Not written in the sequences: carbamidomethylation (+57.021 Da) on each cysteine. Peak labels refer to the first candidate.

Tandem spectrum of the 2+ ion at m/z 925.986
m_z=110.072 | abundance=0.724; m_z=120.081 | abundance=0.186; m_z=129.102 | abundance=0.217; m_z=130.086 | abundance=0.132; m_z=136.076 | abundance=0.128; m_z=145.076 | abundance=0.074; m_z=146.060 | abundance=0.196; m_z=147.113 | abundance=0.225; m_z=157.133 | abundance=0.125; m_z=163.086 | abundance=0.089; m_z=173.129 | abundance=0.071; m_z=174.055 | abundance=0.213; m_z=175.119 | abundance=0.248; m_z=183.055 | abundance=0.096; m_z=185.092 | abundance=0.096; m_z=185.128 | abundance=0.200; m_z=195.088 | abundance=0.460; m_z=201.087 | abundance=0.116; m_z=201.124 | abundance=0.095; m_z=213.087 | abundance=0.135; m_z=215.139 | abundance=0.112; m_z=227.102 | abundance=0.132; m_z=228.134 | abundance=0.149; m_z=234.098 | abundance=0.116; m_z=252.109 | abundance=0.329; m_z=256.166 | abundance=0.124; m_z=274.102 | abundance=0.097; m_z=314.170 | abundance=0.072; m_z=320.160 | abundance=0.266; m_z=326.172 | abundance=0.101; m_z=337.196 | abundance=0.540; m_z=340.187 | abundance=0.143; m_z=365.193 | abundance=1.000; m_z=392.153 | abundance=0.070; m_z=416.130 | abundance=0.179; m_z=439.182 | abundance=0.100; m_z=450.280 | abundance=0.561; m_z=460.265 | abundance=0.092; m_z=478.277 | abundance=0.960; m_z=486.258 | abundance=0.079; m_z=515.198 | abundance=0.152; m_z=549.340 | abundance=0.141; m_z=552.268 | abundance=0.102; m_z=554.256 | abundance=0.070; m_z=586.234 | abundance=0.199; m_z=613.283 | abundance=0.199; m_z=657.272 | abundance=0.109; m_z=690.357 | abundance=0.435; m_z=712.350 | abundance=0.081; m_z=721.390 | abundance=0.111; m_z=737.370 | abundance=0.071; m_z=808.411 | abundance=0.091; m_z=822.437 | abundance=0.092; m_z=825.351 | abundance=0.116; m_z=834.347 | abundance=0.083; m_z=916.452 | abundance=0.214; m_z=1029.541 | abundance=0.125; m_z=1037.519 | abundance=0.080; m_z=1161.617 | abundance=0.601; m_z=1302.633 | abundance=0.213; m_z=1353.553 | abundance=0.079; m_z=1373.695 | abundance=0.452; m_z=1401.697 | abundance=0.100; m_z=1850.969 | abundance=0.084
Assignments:
m/z 147.11: y1 +K
m/z 549.34: y4 +VLW(kyn)
m/z 721.39: y6 +GD
m/z 822.44: y7 +T
m/z 1161.62: y10 +PEI
m/z 1373.70: y12 +PD
m/z 195.09: b2 +HG
m/z 252.11: b3 +G
m/z 365.19: b4 +L
m/z 478.28: b5 +L
m/z 690.36: b7 +PD
m/z 916.45: b9 +PE
m/z 1029.54: b10 +I
m/z 1302.63: b13 +TGD
m/z 1401.70: b14 +V
m/z 129.10: y1-H2O
m/z 130.09: y1-NH3
m/z 320.16: y2-NH3
m/z 234.10: b3-H2O
m/z 460.27: b5-H2O
m/z 337.20: a4
m/z 450.28: a5
m/z 1850.97: p
m/z 185.09: internal-PD-CO
m/z 213.09: internal-PD
m/z 215.14: internal-IT
m/z 227.10: internal-PE
m/z 228.13: internal-GGL
m/z 274.10: internal-TGD
m/z 326.17: internal-LPD
m/z 340.19: internal-PEI
m/z 439.18: internal-PDPE
m/z 552.27: internal-PDPEI
m/z 613.28: internal-PEITGD
m/z 110.07: immonium H
First choice: HGGLLPDPEITGDVLW(kyn)K (high)
Chemical formula: C84H131N21O26
Monoisotopic mass: 1849.9574 Da
Precursor neutral mass: 1849.957 Da
Order not fixed by the main ion series: H1-G2, P6-D7, P8-E9, G12-D13, L15-W16

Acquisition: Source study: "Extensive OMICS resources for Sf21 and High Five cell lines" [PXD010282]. The study's record names Spodoptera frugiperda and Trichoplusia ni. Conditions of this sample: strain: Sf21; material: cells; extract: tryptic peptides, high pH reversed-phase prefractionated; method: MaxQuant Andromeda peak list, HCD FTMS. Enzymatic digestion was performed using trypsin. Fragment m/z values are singly charged equivalents where a charge could be assigned, and as recorded otherwise.